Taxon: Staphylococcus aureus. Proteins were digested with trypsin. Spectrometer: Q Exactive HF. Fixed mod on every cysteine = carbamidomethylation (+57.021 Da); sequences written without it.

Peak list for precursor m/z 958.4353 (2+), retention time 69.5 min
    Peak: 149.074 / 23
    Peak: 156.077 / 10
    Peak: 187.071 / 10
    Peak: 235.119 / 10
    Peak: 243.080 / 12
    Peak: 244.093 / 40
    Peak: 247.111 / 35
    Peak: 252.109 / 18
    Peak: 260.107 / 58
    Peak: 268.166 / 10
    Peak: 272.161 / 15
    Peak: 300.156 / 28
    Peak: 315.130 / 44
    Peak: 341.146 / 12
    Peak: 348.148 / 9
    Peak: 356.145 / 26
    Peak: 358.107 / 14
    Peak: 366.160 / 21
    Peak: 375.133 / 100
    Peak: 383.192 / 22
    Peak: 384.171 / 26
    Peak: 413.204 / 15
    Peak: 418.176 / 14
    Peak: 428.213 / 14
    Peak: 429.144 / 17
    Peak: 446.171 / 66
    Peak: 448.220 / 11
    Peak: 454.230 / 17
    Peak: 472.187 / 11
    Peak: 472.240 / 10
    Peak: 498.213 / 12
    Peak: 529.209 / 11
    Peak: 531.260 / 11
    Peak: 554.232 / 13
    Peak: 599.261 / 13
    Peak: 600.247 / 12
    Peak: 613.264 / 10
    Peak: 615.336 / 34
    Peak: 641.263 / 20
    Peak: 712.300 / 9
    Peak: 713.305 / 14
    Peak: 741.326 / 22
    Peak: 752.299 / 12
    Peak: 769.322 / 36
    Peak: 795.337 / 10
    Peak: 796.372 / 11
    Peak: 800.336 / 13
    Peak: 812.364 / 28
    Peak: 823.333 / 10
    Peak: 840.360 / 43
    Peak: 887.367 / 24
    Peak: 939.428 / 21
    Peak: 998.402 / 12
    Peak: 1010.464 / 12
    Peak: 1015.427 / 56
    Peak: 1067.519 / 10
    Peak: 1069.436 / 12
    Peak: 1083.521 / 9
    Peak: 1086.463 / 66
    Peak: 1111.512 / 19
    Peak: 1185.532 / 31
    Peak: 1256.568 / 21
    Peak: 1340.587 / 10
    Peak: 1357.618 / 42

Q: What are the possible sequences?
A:
1. MQDAITAVAGASSNTNHPM, very strong, 99%

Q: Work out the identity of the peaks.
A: 375.133 is b3 | 446.171 is b4 | 1086.463 is y11 | 260.107 is b2 | 1015.427 is y10 | 315.130 is internal QDA | 1357.618 is y14 | 244.093 is internal QD | 247.111 is y2 | 1185.532 is y12 | 300.156 is internal DAI | 384.171 is y3 | 887.367 is y8 | 366.160 is y3-H2O | 1256.568 is y13 | 252.109 is internal NH | 429.144 is b4-NH3 | 272.161 is internal TAV | 358.107 is b3-NH3 | 428.213 is internal QDAI | 713.305 is y6 | 418.176 is a4 | 800.336 is y7 | 599.261 is y5 | 243.080 is b2-NH3 | 998.402 is y10-NH3 | 498.213 is y4 | 1069.436 is y11-NH3 | 187.071 is internal DA | 235.119 is internal HP | 1340.587 is y14-NH3

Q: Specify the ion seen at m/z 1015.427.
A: Peak at m/z 1015.427, assigned y10: the last 10 residues (GASSNTNHPM), charge 1+.

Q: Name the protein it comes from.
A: ATP synthase gamma chain (atpG, Q99SF4), residues 49 to 67.